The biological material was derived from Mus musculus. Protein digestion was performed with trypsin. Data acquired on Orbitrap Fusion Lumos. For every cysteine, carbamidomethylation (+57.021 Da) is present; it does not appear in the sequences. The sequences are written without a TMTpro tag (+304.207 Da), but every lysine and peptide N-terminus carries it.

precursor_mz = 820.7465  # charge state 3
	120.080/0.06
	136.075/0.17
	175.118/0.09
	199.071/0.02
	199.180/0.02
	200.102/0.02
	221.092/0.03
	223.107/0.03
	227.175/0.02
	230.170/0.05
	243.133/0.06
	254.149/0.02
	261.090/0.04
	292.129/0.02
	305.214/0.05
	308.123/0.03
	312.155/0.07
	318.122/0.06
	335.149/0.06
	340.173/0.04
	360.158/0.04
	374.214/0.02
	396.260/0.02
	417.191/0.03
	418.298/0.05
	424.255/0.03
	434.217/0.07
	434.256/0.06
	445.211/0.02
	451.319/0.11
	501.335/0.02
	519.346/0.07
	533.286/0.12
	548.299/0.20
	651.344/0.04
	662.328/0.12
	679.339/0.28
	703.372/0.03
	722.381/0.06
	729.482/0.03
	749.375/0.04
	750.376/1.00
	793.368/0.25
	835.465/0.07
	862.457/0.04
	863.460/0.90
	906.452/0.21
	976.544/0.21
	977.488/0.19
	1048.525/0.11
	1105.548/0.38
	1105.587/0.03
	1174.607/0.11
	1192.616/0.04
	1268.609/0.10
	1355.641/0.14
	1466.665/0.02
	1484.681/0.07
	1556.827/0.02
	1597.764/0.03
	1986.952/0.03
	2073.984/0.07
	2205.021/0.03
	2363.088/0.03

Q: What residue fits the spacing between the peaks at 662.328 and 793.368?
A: The residue matching the gap of 131.040 is methionine (M), residue mass 131.040.

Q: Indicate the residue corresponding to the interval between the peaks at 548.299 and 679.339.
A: The spacing of 131.040 matches methionine (M), whose residue mass is 131.040.

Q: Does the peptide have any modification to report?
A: No.

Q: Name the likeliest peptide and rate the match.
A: ENMAIIESYGAALMEVVCR 99%

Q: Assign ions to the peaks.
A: 175.118 is y1 +R, 335.149 is y2 +C, 434.217 is y3 +V, 533.286 is y4 +V, 662.328 is y5 +E, 793.368 is y6 +M, 906.452 is y7 +L, 977.488 is y8 +A, 1048.525 is y9 +A, 1105.548 is y10 +G, 1268.609 is y11 +Y, 1355.641 is y12 +S, 1484.681 is y13 +E, 1597.764 is y14 +I, 434.256 is b1 +E, 548.299 is b2 +N, 679.339 is b3 +M, 750.376 is b4 +A, 863.460 is b5 +I, 976.544 is b6 +I, 1105.587 is b7 +E, 1192.616 is b8 +S, 318.122 is y2-NH3, 417.191 is y3-NH3, 1466.665 is y13-H2O, 1174.607 is b8-H2O, 651.344 is a3, 722.381 is a4, 835.465 is a5, 199.180 is internal-II-CO, 200.102 is internal-GAA, 221.092 is internal-YG, 227.175 is internal-II, 243.133 is internal-IE, 261.090 is internal-ME, 292.129 is internal-YGA, 308.123 is internal-SYG, 360.158 is internal-MEV, 445.211 is internal-ALME, 136.075 is immonium Y, 305.214 is tag ion

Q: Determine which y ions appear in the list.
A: y1, y2, y3, y4, y5, y6, y7, y8, y9, y10, y11, y12, y13 and y14.